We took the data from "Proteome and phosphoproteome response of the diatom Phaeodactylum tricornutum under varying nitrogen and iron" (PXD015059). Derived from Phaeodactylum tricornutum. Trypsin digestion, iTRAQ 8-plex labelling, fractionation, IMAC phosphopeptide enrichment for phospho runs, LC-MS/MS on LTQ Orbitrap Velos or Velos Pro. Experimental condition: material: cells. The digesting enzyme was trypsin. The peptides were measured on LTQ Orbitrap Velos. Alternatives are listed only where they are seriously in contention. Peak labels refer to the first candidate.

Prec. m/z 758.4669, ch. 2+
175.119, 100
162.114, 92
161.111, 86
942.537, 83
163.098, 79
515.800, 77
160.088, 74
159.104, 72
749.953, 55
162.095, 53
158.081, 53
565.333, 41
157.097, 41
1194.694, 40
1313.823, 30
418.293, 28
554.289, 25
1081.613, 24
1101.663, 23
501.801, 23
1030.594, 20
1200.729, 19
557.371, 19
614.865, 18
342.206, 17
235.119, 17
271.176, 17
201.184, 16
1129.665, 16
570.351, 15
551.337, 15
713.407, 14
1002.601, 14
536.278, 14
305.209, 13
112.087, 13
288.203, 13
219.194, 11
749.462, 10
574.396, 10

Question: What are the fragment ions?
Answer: 175.119 [y1+ +R]; 288.203 [y2+ +L]; 942.537 [y9+]; 418.293 [b1+ +(+304.21)-I]; 574.396 [b2+ +R]; 1030.594 [b7+]; 515.800 [b7++]; 1129.665 [b8+ +V]; 565.333 [b8++]; 614.865 [b9++ +V]; 271.176 [y2-NH3+]; 1081.613 [y10-NH3+]; 557.371 [b2-NH3+]; 1002.601 [a7+]; 1101.663 [a8+]; 749.462 [precursor-H2O++]; 749.953 [precursor-NH3++]; 112.087 [imm R-NH3]

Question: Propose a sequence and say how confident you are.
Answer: (+304.21)-IRPGSSQVVLR
Assignment confidence: 99%

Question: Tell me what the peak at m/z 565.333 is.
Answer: For m/z 565.333, the assignment is b8++: the first 8 residues (IRPGSSQV), charge 2+.

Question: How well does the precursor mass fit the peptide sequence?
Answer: The calculated m/z is 758.4673, so the error is -0.5 ppm.